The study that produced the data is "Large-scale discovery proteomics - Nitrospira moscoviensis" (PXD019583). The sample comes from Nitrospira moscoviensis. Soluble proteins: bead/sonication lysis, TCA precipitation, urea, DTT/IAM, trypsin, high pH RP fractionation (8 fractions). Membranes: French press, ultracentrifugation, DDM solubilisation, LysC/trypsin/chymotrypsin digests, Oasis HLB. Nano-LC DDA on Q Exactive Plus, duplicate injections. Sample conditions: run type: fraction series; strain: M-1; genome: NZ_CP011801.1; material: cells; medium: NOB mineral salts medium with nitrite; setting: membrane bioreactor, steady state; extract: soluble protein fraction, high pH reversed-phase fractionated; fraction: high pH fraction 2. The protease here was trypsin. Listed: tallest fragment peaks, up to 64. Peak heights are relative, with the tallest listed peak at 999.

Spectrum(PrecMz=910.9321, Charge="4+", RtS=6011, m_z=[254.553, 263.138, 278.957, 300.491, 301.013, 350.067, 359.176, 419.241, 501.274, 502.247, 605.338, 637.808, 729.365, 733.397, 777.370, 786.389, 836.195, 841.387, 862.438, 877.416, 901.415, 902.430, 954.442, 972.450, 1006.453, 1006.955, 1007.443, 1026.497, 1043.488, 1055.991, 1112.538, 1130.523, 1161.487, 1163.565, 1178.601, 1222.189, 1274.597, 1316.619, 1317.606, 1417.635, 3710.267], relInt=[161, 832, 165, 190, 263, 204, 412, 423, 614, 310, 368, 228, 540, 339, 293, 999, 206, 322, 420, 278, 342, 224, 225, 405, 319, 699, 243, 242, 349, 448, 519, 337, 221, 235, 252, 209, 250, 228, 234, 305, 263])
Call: INTHWHFLQFDNQASDGVITGFSYEQSVRPF
Match probability: 0.90
PTMs: none | Calculated monoisotopic mass: 3639.7171 Da | Backbone bonds with an ion: 11 of 30 | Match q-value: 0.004 | Source protein: Plastocyanin-like domain-containing protein (NITMOv2_3660, A0A0K2GHG0) | Species: Nitrospira moscoviensis | Termini: one end was not made by the enzyme | Order taken from the database: I1-N12, A14-G17, I19-T20, G21-F22, S23-Y24, S27-V28, P30-F31
Fragment assignments:
mz,ion
263.14,y2
1006.96,b17(2+) iso1
501.27,y4-NH3
1112.54,y9
1055.99,b18(2+)
419.24,y3
862.44,y7
605.34,y5
733.40,y6
841.39,b13(2+)
1006.45,b17(2+)
777.37,b12(2+)
1316.62,y11